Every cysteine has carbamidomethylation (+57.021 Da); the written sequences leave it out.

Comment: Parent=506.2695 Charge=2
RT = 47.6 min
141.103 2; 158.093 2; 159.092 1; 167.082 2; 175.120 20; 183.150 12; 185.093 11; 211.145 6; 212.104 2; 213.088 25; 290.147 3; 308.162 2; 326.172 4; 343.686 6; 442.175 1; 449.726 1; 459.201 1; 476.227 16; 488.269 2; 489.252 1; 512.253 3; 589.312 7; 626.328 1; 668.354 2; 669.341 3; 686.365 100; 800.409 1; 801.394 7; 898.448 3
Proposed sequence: LPN(deam)PLWDR
Match confidence: near certain, 99%
Also possible: n/a
Modifications: deamidation on N3; Elemental formula: C47H70N12O13; Monoisotopic mass: 1010.5185 Da; Mass error: +5.8 ppm; Protein match: LBH domain-containing protein 1 (LBHD1, Q9BQE6); Residues: 30-37; Residues the ladder does not order: none
Explained peaks:
y(1) 175.120
y(2) 290.147
y(3) 476.227
y(4) 589.312
y(5) 686.365
y(5)(2+) 343.686
y(6) 801.394
y(7) 898.448
y(7)(2+) 449.726
b(2) 211.145
b(3) 326.172
y(1)-NH3 158.093
y(3)-NH3 459.201
y(5)-H2O 668.354
y(5)-NH3 669.341
b(3)-H2O 308.162
a(2) 183.150
internal PN(deam)-CO 185.093
internal PN(deam) 213.088
internal N(deam)PLW 512.253
immonium W 159.092

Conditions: Derived from Homo sapiens. Peptides were generated by digestion with trypsin. Ions fragmented via HCD.